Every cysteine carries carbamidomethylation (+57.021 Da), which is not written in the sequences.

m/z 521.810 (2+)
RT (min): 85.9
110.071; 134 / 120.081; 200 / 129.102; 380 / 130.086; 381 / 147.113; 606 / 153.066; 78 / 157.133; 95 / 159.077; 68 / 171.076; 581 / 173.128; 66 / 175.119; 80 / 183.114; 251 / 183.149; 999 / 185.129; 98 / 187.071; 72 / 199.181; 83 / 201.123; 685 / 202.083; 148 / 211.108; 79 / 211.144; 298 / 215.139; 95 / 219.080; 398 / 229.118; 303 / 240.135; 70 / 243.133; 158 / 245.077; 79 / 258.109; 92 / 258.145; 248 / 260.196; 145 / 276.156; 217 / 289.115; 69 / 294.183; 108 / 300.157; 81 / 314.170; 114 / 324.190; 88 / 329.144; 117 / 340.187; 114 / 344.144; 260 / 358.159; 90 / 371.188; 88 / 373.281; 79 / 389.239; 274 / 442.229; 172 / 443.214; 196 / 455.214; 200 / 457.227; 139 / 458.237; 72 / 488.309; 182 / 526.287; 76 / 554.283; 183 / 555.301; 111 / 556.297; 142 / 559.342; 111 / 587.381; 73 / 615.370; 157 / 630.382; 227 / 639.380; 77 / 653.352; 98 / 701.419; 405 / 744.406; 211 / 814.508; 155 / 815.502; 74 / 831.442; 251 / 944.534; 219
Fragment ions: y1-H2O (129.102), y1-NH3 (130.086), y1 (147.113), a2 (201.123), b2-H2O (211.108), b2 (229.118), int AAD (258.109), y2 (260.196), int ADL (300.157), b3-H2O (324.190), int AAAD (329.144), y3 (373.281), y4 (488.309), y5 (559.342), y6 (630.382), y7 (701.419), y8 (814.508)
Leading candidate: EVIAAADLLK (99%)
Calculated monoisotopic mass: 1041.6070 Da | Explained intensity: 34% | Species: Cupriavidus metallidurans | Observed mass: 1041.605 Da | Stretches of unproven order: E1-V2

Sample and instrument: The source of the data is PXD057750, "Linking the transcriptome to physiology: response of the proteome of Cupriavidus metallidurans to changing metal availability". Source organism: Cupriavidus metallidurans CH34. Experimental condition: medium: Tris-buffered mineral salt medium with sodium gluconate. enzyme=trypsin. How were the spectra acquired? On Orbitrap Exploris 480, using HCD.